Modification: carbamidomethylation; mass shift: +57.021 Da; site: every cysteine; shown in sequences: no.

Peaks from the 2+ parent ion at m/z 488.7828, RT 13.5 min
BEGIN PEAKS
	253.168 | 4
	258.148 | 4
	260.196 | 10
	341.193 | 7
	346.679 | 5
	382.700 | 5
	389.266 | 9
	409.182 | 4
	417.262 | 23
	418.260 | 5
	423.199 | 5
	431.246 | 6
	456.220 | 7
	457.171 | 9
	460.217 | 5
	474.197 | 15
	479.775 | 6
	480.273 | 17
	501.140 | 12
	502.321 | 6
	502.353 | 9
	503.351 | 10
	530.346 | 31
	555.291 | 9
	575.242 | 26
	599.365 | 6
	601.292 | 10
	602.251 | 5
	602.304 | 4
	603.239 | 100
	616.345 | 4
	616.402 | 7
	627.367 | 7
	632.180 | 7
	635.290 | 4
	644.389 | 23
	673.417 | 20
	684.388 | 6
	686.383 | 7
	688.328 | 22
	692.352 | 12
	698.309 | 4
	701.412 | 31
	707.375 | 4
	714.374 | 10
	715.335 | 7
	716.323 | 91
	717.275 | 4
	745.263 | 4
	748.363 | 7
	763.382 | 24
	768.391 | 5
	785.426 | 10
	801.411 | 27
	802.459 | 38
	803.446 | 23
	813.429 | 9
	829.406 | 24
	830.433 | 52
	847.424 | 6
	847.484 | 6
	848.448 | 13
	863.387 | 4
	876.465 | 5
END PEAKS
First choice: RLFINGEK 0.95
Elemental formula: C44H73N13O12
Precursor error: +0.9 ppm
Bonds covered: 5 of 7
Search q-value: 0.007
Peak assignments:
| m/z | ion |
|---|---|
| 707.375 | y6 |
| 417.262 | b3 |
| 530.346 | b4 |
| 644.389 | b5 |
| 701.412 | b6 |
| 258.148 | y2-H2O |
| 253.168 | b2-NH3 |
| 627.367 | b5-NH3 |
| 684.388 | b6-NH3 |
| 813.429 | b7-NH3 |
| 389.266 | a3 |
| 502.353 | a4 |
| 673.417 | a6 |
| 479.775 | p-H2O++ |
| 480.273 | p-NH3++ |

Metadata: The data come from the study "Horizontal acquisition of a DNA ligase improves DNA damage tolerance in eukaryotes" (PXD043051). Sample: Adineta vaga. Conditions of this sample: material: whole animal soluble protein extract. Proteins were proteolysed with trypsin. Mass spectrometer used: timsTOF Pro.